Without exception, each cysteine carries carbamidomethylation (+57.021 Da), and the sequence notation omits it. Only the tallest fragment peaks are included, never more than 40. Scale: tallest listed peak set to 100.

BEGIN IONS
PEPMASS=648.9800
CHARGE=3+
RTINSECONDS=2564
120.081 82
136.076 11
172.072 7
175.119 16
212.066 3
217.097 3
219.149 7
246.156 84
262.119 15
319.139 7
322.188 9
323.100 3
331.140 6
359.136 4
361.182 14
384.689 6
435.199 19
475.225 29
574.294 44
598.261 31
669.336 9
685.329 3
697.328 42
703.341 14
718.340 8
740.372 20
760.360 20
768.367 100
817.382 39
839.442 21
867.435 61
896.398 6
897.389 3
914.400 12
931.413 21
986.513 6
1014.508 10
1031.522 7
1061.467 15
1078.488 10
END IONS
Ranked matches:
1. RYDYVAVFNGGEVNDAR [99%]
PTMs: none; Calculated mass: 1943.9126 Da; Intensity explained: 93%; Bond coverage: 14 of 16; From protein: Procollagen C-endopeptidase enhancer 2 (PCOLCE2, Q9UKZ9); Observed mass: 1943.918 Da; Order taken from the database: R1-D3
Interpreted peaks: 120.081 = F immonium, 136.076 = Y immonium, 172.072 = int(NG), 175.119 = y1, 246.156 = y2, 262.119 = int(FN), 319.139 = int(FNG), 361.182 = y3, 384.689 = b6^2, 435.199 = b3, 475.225 = y4, 574.294 = y5, 598.261 = b4, 669.336 = a5, 685.329 = y6-18, 697.328 = b5, 703.341 = y6, 740.372 = a6, 760.360 = y7, 768.367 = b6, 817.382 = y8, 839.442 = a7, 867.435 = b7, 914.400 = y9-17, 931.413 = y9, 986.513 = a8, 1014.508 = b8, 1061.467 = y10-17, 1078.488 = y10

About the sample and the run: Species of origin: Homo sapiens. Fragmentation was carried out by HCD.